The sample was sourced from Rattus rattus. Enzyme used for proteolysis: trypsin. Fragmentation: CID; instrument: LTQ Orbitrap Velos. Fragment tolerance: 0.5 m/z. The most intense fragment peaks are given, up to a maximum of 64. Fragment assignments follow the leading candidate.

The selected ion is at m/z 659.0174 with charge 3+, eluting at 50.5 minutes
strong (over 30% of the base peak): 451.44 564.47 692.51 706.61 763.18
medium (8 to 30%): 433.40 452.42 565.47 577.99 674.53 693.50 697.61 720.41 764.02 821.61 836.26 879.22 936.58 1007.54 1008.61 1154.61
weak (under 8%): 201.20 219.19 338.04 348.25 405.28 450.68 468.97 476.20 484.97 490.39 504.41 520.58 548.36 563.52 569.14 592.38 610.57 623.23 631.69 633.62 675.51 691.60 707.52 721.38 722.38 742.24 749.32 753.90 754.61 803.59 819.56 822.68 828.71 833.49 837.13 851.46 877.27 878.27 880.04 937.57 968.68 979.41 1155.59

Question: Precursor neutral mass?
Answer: The calculation (m/z − 1.00728) × 3 returns 1974.030 Da.

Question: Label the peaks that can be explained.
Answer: 451.44 -> y1+, 564.47 -> y2+, 692.51 -> y3+, 821.61 -> y4+, 968.68 -> y5+, 484.97 -> y5++, 433.40 -> b1+, 548.36 -> b2+, 936.58 -> b6+, 468.97 -> b6++, 1007.54 -> b7+, 504.41 -> b7++, 1154.61 -> b8+, 577.99 -> b8++, 706.61 -> b10++, 763.18 -> b11++, 803.59 -> y4-H2O+, 697.61 -> b10-H2O++, 405.28 -> a1+, 674.53 -> y3-H2O+ or b4-H2O+, 452.42 -> y1+ iso1, 565.47 -> y2+ iso1, 693.50 -> y3+ iso1, 822.68 -> y4+ iso1, 937.57 -> b6+ iso1, 1008.61 -> b7+ iso1, 1155.59 -> b8+ iso1

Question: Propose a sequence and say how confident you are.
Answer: (itraq8)-QDGSPFAM(ox)EQIK(itraq8) (prob. 0.98)

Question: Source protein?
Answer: 3-hydroxyisobutyryl-CoA hydrolase, mitochondrial (Hibch, Q5XIE6, Rattus norvegicus), residues 285 to 296.

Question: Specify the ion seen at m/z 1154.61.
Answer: The peak at m/z 1154.61 comes from b8+, that is, the first 8 residues (QDGSPFAM), charge 1+.